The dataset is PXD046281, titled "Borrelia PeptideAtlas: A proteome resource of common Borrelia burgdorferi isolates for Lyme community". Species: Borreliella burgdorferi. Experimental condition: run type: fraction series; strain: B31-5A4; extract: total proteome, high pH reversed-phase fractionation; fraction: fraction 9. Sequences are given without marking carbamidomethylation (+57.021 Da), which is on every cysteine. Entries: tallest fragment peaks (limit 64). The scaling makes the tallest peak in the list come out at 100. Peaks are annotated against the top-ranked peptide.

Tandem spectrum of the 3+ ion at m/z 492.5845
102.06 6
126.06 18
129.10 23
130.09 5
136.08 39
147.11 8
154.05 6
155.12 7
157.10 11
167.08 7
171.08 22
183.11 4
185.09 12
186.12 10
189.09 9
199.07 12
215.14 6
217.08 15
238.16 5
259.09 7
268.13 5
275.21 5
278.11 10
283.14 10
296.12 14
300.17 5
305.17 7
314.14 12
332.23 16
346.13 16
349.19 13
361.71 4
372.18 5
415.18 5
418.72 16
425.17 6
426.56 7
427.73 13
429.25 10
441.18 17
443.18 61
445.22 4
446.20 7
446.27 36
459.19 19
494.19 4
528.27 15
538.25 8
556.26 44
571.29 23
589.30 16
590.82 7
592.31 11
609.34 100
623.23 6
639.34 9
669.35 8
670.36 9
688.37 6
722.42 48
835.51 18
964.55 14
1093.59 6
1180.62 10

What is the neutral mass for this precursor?
Mass (neutral) 1474.732 Da, computed as (m/z − 1.00728) × 3.

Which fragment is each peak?
y1: 147.11
y2: 275.21
y3: 332.23
y4: 446.27
y5: 609.34
y5++: 305.17
y6: 722.42
y6++: 361.71
y7: 835.51
y8: 964.55
y9: 1093.59
y10: 1180.62
y10++: 590.82
y11++: 639.34
y11+++: 426.56
b2: 199.07
b3: 296.12
y1-H2O: 129.10
y1-NH3: 130.09
y4-NH3: 429.25
y5-NH3: 592.31
b3-H2O: 278.11
b5-H2O: 494.19
b6-H2O: 623.23
a2: 171.08
a3: 268.13
internal SP-CO: 157.10
internal SP-H2O: 167.08
internal SP: 185.09
internal GK: 186.12
internal SE-CO: 189.09
internal SE: 217.08
internal EE: 259.09
internal NGK: 300.17
internal PSE: 314.14
internal SEE: 346.13
internal EEI: 372.18
internal PSEE: 443.18
internal PSEEI: 556.26
internal PSEEII: 669.35
immonium E: 102.06
immonium Y: 136.08

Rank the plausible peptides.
{"[Glu->pyro-Glu]-ESPSEEIIYNGKK": "confident"}